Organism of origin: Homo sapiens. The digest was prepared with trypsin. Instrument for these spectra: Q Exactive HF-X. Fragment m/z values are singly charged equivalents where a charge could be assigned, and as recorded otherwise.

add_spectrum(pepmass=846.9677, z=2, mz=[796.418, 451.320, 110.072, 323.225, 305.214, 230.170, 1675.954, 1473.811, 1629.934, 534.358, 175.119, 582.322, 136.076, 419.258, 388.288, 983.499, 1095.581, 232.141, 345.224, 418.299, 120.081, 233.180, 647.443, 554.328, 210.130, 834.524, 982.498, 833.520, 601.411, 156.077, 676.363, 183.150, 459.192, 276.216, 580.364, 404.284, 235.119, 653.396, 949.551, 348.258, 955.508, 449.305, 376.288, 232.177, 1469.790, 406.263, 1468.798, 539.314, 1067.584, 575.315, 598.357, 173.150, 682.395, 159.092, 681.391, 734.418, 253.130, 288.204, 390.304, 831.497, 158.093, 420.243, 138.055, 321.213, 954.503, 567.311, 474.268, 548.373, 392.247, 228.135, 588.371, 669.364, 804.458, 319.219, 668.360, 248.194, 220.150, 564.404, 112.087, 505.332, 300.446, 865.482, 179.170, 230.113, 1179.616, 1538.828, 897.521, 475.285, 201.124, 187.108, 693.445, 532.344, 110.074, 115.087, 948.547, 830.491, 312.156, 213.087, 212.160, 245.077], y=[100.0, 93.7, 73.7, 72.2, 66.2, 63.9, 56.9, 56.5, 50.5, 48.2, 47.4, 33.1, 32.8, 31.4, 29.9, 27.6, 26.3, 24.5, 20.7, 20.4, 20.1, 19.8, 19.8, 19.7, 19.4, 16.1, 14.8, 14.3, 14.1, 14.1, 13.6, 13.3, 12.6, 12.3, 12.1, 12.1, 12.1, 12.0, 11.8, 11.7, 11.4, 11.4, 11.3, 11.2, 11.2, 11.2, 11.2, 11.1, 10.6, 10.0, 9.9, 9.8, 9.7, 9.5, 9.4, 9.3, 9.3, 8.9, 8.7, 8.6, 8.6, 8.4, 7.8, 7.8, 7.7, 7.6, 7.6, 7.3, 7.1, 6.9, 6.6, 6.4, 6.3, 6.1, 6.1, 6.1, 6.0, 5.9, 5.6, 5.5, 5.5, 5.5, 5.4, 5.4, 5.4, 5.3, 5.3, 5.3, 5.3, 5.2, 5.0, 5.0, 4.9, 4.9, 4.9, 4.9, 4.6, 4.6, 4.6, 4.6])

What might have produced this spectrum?
* (+304.21)-NYVDWIM(+15.99)K(+304.21) | almost certain

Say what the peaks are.
451.320 = y(1); 598.357 = y(2); 897.521 = y(4); 419.258 = b(1); 582.322 = b(2); 681.391 = b(3); 796.418 = b(4); 982.498 = b(5); 1095.581 = b(6); 534.358 = y(2)-CH4SO; 647.443 = y(3)-CH4SO; 833.520 = y(4)-CH4SO; 948.547 = y(5)-CH4SO; 554.328 = a(2); 653.396 = a(3); 954.503 = a(5); 1067.584 = a(6); 136.076 = imm(Y); 159.092 = imm(W); 305.214 = intact tag

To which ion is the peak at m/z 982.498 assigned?
The m/z 982.498 peak is b(5), meaning the first 5 residues (NYVDW), charge 1+.

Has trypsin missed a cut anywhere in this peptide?
None were missed.